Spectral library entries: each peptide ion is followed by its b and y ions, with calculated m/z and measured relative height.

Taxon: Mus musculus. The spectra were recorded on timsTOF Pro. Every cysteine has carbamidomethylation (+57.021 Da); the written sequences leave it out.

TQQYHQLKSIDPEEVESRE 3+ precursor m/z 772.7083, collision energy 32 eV
487.72;999 y8^2
514.27;989 b8^2
521.24;271 b4
557.79;679 b9^2
614.33;679 b10^2
619.30;126 y5
671.84;882 b11^2
748.35;475 y6
784.89;504 b13^2
829.92;757 y14^2
898.44;669 y15^2
899.44;301 b7
974.44;417 y8
979.98;902 y16^2
1089.47;116 y9

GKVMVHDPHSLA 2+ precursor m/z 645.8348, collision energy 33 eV
416.23;633 b4
427.23;381 y4
515.30;374 b5
524.28;290 y5
639.31;168 y6
652.36;252 b6
767.39;999 b7
776.37;557 y7
875.44;183 y8
1001.50;496 b9
1006.48;450 y9

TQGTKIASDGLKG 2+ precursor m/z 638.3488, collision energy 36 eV
374.24;384 y4
388.18;102 b4
489.27;102 y5
516.28;675 b5
576.30;563 y6
629.36;521 b6
647.34;811 y7
700.40;179 b7
760.42;333 y8
787.43;256 b8
888.51;598 y9
902.46;999 b9
959.48;640 b10
989.56;299 y10
1046.58;307 y11
1072.56;606 b11

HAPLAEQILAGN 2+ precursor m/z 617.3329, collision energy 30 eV
374.20;365 y4
419.24;533 b4
487.29;208 y5
490.28;827 b5
615.35;340 y6
619.32;619 b6
744.39;325 y7
747.38;999 b7
860.46;913 b8
973.55;538 b9
1025.56;172 y10
1044.58;380 b10
1101.61;172 b11

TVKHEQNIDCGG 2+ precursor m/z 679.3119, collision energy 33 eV
329.22;528 b3
408.12;528 y4
466.28;356 b4
595.32;103 b5
763.30;999 y7
837.42;562 b7
892.35;505 y8
950.51;827 b8
1065.53;896 b9

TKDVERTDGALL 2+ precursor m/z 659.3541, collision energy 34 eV
345.18;559 b3
444.25;372 b4
573.29;279 b5
729.39;372 b6
745.42;296 y7
874.46;999 y8
945.46;313 b8
973.53;288 y9
1002.49;178 b9
1073.52;508 b10
1088.56;559 y10

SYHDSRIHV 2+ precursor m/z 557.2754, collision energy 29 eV
368.23;337 y3
388.16;441 b3
503.19;311 b4
524.33;545 y4
590.22;136 b5
611.36;999 y5
726.39;707 y6
746.32;370 b6
859.41;363 b7
863.45;928 y7
996.46;578 b8
1026.51;370 y8

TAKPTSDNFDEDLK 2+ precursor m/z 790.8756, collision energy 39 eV
301.19;546 b3
375.22;627 y3
398.24;720 b4
504.27;871 y4
586.32;105 b6
701.35;709 b7
766.36;859 y6
815.39;418 b8
880.40;476 y7
995.43;523 y8
1077.48;999 b10
1082.46;674 y9